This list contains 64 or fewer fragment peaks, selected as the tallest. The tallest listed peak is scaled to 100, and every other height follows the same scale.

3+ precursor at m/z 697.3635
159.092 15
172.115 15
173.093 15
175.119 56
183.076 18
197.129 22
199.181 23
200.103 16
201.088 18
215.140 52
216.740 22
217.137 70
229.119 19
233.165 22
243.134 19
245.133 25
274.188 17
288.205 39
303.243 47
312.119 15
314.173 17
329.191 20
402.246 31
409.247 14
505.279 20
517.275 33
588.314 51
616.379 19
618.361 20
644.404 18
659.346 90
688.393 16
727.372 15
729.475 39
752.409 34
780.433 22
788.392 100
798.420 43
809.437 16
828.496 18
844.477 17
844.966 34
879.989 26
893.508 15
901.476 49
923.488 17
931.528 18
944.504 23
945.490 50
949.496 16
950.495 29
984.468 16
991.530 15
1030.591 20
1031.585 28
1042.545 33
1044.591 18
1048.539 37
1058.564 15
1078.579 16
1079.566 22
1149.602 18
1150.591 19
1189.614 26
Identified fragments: 175.119 y1; 288.205 y2; 402.246 y3; 517.275 y4; 588.314 y5; 659.346 y6; 788.392 y7; 901.476 y8; 1048.539 y9; 923.488 y16++; 245.133 b2; 1042.545 b9; 1189.614 b10; 949.496 b17-H2O++; 217.137 a2; 314.173 internal LEA; 159.092 imm(W)
Sequence: MIPKVEWSAFLEAADNLR
Reliability: 99%
Mods: none
Calculated monoisotopic mass: 2089.0666 Da
Precursor error: +1.0 ppm
Cleavages seen: 10 of 17
From protein: Multifunctional methyltransferase subunit TRM112-like protein (TRMT112, Q9UI30)
Organism: Homo sapiens

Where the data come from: The sample under study is from Homo sapiens. Sample conditions: strain: U2OS; material: cells (histone gel bands from total extract). enzyme=trypsin. Instrument: Q Exactive HF (fragmentation by HCD).